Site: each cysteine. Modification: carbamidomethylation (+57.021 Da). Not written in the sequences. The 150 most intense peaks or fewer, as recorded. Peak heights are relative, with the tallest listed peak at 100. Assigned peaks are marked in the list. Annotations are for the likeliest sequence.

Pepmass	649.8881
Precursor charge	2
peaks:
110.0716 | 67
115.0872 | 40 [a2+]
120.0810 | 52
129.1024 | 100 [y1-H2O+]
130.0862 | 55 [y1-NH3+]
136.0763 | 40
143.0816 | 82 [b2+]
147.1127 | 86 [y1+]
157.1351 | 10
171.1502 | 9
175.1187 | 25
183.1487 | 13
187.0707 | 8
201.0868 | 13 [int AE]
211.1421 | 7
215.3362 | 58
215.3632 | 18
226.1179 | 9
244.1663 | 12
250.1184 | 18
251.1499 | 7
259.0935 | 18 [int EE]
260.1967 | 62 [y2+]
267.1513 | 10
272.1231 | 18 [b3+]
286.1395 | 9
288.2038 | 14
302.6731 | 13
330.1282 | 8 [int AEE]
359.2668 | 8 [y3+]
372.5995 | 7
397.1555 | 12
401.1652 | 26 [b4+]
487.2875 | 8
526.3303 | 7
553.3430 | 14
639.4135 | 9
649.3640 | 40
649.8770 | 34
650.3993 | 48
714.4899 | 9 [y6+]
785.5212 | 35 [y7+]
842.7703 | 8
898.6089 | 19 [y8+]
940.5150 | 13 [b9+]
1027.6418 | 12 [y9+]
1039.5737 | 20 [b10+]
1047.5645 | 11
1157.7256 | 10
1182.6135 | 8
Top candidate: AAEELANKLVIK
Probability correct: 99%
Competing matches: none close
Modified residues: none
Calculated monoisotopic mass: 1297.7606 Da
Mass error: +0.8 ppm
Share of listed intensity explained: 50%
Cleavages seen: 8 of 11
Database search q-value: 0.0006
Precursor neutral mass: 1297.762 Da

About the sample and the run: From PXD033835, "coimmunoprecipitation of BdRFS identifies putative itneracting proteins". The biological source of the sample is Brachypodium distachyon. Recorded for this sample: material: leaf; health: healthy; extract: co-immunoprecipitation eluate, in-gel trypsin digest. Protease for the digest: trypsin. The mass spectrometer used for acquisition was Q Exactive HF. Charge deconvolution was applied to those fragments whose charge was readable.